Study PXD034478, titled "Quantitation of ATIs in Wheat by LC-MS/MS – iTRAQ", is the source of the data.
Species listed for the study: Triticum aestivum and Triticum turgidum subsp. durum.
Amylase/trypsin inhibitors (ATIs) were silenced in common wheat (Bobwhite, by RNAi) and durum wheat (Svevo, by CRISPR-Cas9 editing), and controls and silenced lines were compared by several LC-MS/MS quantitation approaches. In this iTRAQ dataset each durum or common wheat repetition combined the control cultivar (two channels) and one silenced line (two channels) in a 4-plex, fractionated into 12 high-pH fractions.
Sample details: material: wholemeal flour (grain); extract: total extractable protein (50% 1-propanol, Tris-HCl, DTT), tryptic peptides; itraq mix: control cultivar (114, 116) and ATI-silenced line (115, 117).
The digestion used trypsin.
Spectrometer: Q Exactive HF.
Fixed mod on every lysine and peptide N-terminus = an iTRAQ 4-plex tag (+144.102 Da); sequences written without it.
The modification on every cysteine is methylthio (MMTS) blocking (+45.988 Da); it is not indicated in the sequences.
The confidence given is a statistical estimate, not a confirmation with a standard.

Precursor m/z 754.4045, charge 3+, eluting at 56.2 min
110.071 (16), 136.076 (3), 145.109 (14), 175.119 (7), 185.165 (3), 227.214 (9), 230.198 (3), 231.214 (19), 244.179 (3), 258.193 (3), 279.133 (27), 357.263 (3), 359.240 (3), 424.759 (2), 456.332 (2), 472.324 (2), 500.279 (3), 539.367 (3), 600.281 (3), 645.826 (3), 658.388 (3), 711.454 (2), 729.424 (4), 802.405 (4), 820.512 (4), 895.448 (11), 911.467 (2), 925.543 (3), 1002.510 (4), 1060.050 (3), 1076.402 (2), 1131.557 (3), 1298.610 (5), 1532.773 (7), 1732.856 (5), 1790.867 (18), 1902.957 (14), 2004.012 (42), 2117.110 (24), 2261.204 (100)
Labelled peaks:
- 175.119: y1 +R
- 500.279: y4 +PVE
- 645.826: y13^2+
- 1532.773: y15 +LE
- 802.405: y16^2+ +A
- 1732.856: y17 +E
- 895.448: y18^2+ +G
- 1902.957: y19 +I
- 2004.012: y20 +T
- 1002.510: y20^2+
- 258.193: b1 +I
- 359.240: b2 +T
- 472.324: b3 +I
- 658.388: b5 +GE
- 729.424: b6 +A
- 911.467: y9-17
- 1131.557: y11-17
- 230.198: a1
- 2261.204: p
- 136.076: imm Y
- 145.109: tag ion
Rank 1: ITIGEALEAAGYSAGGRPVER (very likely)
Modified residues: only the fixed ones; Elemental formula: C95[13C]3H161N28[15N]O32; Calculated mass: 2260.1933 Da; Precursor mass error: -0.7 ppm; Explained intensity: 61%; Stretches of unproven order: L7-E8, A9-R17, P18-E20